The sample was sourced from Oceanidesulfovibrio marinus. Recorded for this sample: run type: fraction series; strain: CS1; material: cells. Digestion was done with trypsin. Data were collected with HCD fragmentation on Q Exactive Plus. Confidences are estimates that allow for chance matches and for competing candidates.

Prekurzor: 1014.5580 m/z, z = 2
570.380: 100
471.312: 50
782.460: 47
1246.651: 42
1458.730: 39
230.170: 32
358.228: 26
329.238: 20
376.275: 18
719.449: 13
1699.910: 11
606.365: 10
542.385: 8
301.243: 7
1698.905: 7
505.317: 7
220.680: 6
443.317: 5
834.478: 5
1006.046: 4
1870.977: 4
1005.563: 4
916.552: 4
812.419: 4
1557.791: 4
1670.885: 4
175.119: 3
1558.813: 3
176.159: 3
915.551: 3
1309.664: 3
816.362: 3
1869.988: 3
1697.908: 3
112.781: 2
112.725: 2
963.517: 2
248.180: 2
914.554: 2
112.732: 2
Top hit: [TMT6plex]-QLVPDPWEDITEK[TMT6plex]
Conf.: secure
PTMs: a TMT 6/10/11-plex tag on the N-terminus and a TMT 6/10/11-plex tag on K13 | Share of listed intensity explained: 81% | Bond coverage: 10 of 12 | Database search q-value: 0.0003 | Protein match: Small ribosomal subunit protein bS1 (DQK91_03295, A0A6P1ZKT8) | Position in protein: 277-289 | Organism: Oceanidesulfovibrio marinus | Order taken from the database: P4-D5, P6-W7
Fragment ions: {"intact tag": 230.170, "b1": 358.228, "y1": 376.275, "a2": 443.317, "b2": 471.312, "y2": 505.317, "a3": 542.385, "b3": 570.380, "y3": 606.365, "y4": 719.449, "b5": 782.460, "y5": 834.478, "y6": 963.517, "parent-NH3²⁺": 1006.046, "y8": 1246.651, "b9": 1309.664, "y10": 1458.730, "y11": 1557.791, "y12": 1670.885}